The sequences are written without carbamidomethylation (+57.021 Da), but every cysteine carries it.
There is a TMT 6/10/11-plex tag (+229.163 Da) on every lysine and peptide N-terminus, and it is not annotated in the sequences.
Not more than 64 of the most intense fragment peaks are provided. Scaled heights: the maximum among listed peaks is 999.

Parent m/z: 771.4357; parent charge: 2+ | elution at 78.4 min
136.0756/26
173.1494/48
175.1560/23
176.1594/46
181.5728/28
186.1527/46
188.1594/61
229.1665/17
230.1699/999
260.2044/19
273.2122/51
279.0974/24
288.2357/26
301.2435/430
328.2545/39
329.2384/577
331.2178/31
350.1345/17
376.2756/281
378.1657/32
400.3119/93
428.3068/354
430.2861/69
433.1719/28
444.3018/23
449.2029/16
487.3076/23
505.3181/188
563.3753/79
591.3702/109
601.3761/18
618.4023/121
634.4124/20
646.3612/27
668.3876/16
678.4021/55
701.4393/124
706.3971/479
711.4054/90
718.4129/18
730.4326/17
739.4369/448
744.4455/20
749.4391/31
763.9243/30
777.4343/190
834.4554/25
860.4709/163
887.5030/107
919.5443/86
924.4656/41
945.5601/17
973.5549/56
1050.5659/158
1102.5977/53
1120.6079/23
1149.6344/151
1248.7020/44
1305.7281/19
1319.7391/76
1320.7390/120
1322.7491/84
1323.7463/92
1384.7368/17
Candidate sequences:
1. VVYDAM(ox)IEK, confident, 99%
Modifications: oxidation on M6; Calculated monoisotopic mass: 1540.8577 Da; Share of listed intensity explained: 80%; Bonds covered: 8 of 8; Organism: Mus musculus; Precursor neutral mass: 1540.857 Da
Explained peaks: 376.2756: y1, 505.3181: y2, 618.4023: y3, 329.2384: b1, 428.3068: b2, 591.3702: b3, 706.3971: b4, 777.4343: b5, 924.4656: b6, 487.3076: y2-H2O, 601.3761: y3-NH3, 701.4393: y4-CH4SO, 887.5030: y6-CH4SO, 1050.5659: y7-CH4SO, 1149.6344: y8-CH4SO, 860.4709: b6-CH4SO, 973.5549: b7-CH4SO, 1102.5977: b8-CH4SO, 301.2435: a1, 400.3119: a2, 563.3753: a3, 678.4021: a4, 749.4391: a5, 739.4369: precursor-CH4SO^2, 279.0974: int YD, 350.1345: int YDA, 378.1657: int VYD, 449.2029: int VYDA, 136.0756: imm(Y), 230.1699: intact tag

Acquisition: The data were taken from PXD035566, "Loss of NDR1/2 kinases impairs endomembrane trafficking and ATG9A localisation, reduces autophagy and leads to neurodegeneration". The biological material was derived from Mus musculus. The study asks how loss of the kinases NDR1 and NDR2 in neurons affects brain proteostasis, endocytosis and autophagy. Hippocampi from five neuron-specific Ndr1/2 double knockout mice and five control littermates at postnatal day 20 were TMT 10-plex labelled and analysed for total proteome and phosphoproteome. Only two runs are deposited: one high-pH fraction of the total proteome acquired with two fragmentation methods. Recorded for this sample: strain: C57BL/6J background; material: hippocampus; time: postnatal day 20; extract: total proteome (phospho-enrichment flow-through), high-pH reversed-phase fraction; tmt mix: 5 control and 5 Ndr1/2 double knockout hippocampi; fraction: high-pH fraction 4. Enzymatic digestion was performed using trypsin. These are HCD spectra acquired on Orbitrap Eclipse.